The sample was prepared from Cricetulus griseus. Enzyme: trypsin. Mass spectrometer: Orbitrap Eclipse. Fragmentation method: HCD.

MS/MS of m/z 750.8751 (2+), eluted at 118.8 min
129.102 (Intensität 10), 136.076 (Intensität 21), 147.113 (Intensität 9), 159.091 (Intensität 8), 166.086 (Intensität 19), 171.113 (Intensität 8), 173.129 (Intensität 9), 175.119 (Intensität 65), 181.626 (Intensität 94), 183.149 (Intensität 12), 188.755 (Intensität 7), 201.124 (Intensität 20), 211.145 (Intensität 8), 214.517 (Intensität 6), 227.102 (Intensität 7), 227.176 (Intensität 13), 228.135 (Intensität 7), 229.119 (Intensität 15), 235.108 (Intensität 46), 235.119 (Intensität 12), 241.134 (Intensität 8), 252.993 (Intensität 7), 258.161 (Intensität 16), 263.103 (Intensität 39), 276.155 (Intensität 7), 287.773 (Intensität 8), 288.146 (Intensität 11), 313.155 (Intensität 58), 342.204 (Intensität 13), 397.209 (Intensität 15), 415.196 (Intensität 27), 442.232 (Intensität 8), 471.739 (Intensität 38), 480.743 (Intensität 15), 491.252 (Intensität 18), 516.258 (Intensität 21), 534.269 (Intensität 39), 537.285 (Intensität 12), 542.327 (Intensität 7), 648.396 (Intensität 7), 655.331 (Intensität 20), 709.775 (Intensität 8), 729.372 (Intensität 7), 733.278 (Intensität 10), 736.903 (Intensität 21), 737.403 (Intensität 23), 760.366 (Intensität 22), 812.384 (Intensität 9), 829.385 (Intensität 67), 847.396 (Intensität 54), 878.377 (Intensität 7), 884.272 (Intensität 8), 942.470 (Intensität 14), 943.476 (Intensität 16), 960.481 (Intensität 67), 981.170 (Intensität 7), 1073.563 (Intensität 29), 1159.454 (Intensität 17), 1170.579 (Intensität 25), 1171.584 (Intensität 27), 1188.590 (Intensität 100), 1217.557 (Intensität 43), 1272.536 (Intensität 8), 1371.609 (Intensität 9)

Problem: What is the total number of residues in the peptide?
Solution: It contains 13 residues.

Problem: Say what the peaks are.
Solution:
166.086  y1
173.129  int. SL-CO
201.124  int. SL
227.102  int. PE
227.176  int. LL
229.119  int. LD
235.108  int. DF-CO
235.119  b2
263.103  int. DF
288.146  b3-H2O
313.155  y2
342.204  int. LLD
397.209  int. PALD
415.196  b8-H2O 2+
471.739  b9-H2O 2+
480.743  b9 2+
516.258  b5-H2O
534.269  b5
537.285  b10 2+
655.331  int. PESLLD
760.366  b7
829.385  b8-H2O
847.396  b8
942.470  b9-H2O
943.476  b9-H2O iso1
960.481  b9
1073.563  b10
1170.579  b11-H2O
1171.584  b11-H2O iso1
1188.590  b11

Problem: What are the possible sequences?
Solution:
1. HPALDPESLLDFF (confidence 99%)

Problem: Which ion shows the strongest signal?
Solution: m/z 1188.590 represents b11, namely the first 11 residues (HPALDPESLLD), charge 1+.

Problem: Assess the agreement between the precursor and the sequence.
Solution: Calculated m/z 750.8721 implies an error of +4.0 ppm.

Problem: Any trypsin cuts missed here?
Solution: Count: 0.

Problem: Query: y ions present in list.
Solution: y1 and y2.